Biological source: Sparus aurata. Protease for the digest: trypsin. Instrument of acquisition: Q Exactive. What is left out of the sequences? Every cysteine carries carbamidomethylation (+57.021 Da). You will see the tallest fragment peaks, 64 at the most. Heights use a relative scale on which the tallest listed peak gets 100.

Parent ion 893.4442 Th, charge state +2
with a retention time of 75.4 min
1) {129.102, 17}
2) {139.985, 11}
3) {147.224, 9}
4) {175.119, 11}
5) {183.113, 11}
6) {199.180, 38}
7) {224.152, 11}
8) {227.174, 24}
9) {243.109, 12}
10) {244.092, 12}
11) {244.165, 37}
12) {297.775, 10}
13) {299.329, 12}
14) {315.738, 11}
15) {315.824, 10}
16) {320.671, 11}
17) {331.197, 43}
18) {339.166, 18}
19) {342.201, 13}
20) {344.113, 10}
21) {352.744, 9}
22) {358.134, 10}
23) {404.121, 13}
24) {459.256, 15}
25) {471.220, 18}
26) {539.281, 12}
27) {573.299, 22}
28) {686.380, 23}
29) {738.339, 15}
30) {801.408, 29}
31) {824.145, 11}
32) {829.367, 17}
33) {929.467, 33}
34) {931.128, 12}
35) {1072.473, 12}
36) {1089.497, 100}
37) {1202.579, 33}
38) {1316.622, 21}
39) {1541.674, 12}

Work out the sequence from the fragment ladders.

The precursor at m/z 893.4442 with charge 2+ has a neutral mass of 1784.874 Da.

y ladder, starting at 19.018 for water plus a proton, read from the C-terminus:
y2 244.165: +225.147 = a mass that would fit K + P
y3 331.197: +87.032 = S
y4 459.256: +128.059 = Q
y5 573.299: +114.043 = N
y6 686.380: +113.081 = L/I
y7 801.408: +115.028 = D
y8 929.467: +128.059 = Q
y9 1089.497: +160.030 = C(+57.02)
y10 1202.579: +113.082 = L/I
y11 1316.622: +114.043 = N
Interval from the last y ion to the full peptide (MH+): 469.26 = a gap (residues unknown)

b ions, from the N-terminus, starting at a proton (1.007):
b2 227.174: +226.167 = a mass that would fit L/I + L/I
b3 342.201: +115.027 = D

From b 342.201, y 1316.622 and the neutral mass: 128.07 = Q

That gives <226.167>DQNLCQDLNQS<225.147>; these steps do not settle the rest. L = Leu or Ile.

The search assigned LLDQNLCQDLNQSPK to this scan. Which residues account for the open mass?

- LL: calculated 226.168, observed 226.167
- PK: calculated 225.148, observed 225.147
Total: 1784.873 Da calculated, 1784.874 Da from the precursor.

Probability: 99%
Peak labels: y1-H2O = 129.10; a2 = 199.18; b2 = 227.17; QN internal = 243.11; DQ internal = 244.09; y2 = 244.17; y3 = 331.20; b3 = 342.20; DQN internal = 358.13; CQD internal = 404.12; y4 = 459.26; LDQN internal = 471.22; y5 = 573.30; y6 = 686.38; y7 = 801.41; y8 = 929.47; y9-NH3 = 1072.47; y9 = 1089.50; y10 = 1202.58; y11 = 1316.62